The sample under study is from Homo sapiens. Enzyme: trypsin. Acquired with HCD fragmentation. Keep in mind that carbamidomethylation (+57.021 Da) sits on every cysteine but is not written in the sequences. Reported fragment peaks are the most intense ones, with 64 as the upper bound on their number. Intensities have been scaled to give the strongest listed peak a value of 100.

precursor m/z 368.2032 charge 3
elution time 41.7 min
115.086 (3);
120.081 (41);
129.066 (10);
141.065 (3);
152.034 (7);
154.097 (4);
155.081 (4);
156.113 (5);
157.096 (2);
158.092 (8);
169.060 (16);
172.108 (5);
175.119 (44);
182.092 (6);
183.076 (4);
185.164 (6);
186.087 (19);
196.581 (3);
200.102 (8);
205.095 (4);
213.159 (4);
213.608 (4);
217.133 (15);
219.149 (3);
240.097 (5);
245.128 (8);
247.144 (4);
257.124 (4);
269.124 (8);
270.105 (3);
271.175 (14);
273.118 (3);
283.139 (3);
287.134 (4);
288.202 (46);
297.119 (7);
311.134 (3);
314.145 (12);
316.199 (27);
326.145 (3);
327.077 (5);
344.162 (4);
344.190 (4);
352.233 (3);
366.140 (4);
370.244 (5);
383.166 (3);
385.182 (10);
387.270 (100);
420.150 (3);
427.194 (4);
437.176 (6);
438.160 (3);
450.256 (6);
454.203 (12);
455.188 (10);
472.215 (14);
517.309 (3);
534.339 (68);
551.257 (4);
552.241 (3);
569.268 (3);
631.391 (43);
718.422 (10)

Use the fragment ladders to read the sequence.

With m/z 368.2032 and charge 3+, the precursor has a neutral mass of 1101.588 Da.

Start at 19.018 (water plus a proton) and follow the y series from the C-terminus:
y1 175.119: +156.101 = R
y2 288.202: +113.083 = L/I
y3 387.270: +99.068 = V
y4 534.339: +147.069 = F
y5 631.391: +97.052 = P
y6 718.422: +87.031 = S
Delta (MH+ - last y): 384.17 = a stretch that the mass alone does not identify

b series from the N-terminal end, starting value H+ (1.007):
b2 186.087: +185.080 = tentatively A + N, or G + Q, order unknown
b3 314.145: +128.058 = Q
b4 385.182: +71.037 = A
b5 472.215: +87.033 = S
b6 569.268: +97.053 = P

Combined: [185.080]QASPFVLR. These steps give only the mass of each gap. Read L as L or I.

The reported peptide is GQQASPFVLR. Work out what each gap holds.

Gap 185.080 -> GQ (185.080)
The peptide's calculated mass is 1101.593 Da.

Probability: 0.99
Ions assigned:
y1 175.12
y2 288.20
y3 387.27
y4 534.34
y5 631.39
y5^2+ 316.20
y6 718.42
b2 186.09
b3 314.15
b4 385.18
b5 472.22
b6 569.27
y2-17 271.18
y3-17 370.24
y4-17 517.31
y8-18^2+ 450.26
b2-17 169.06
b3-17 297.12
b5-18 454.20
b5-17 455.19
b6-18 551.26
b6-17 552.24
a2 158.09
internal QA-28 172.11
internal VL-28 185.16
internal QA 200.10
internal VL 213.16
internal PF-28 217.13
internal FV-28 219.15
internal PF 245.13
internal FV 247.14
internal QQ 257.12
internal QAS-18 269.12
internal QAS 287.13
immonium F 120.08